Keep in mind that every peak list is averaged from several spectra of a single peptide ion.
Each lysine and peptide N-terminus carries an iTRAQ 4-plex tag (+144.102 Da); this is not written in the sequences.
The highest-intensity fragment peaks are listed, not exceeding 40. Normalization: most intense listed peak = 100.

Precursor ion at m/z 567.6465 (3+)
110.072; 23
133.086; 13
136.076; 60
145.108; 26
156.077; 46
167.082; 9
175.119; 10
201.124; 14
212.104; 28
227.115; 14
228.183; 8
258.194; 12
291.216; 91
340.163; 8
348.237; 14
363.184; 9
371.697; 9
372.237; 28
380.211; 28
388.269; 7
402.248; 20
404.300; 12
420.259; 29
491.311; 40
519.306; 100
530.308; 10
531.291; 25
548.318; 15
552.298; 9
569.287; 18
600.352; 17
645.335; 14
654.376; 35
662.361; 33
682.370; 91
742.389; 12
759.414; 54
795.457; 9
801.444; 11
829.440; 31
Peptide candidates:
  INFYFLPNQEK | 99%
Chemical formula: C76[13C]6H121N17[15N]2O20 | Theoretical neutral mass: 1699.9177 Da | Share of listed intensity explained: 78% | Cleavages seen: 10 of 10 | Residues whose order the peaks leave open: none
Ion assignments:
mz,ion
136.076,immonium Y
145.108,tag ion
212.104,internal-PN
258.194,b1
291.216,y1
340.163,internal-PNQ
371.697,y5-NH3^2
372.237,b2
380.211,y5^2
402.248,y2-H2O
420.259,y2
491.311,a3
519.306,b3
530.308,y3-H2O
531.291,y3-NH3
548.318,y3
645.335,y4-NH3
654.376,a4
662.361,y4
682.370,b4
742.389,y5-NH3
759.414,y5
801.444,a5
829.440,b5

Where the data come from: The material is from Plasmodium falciparum. MS2 fragmentation method: HCD.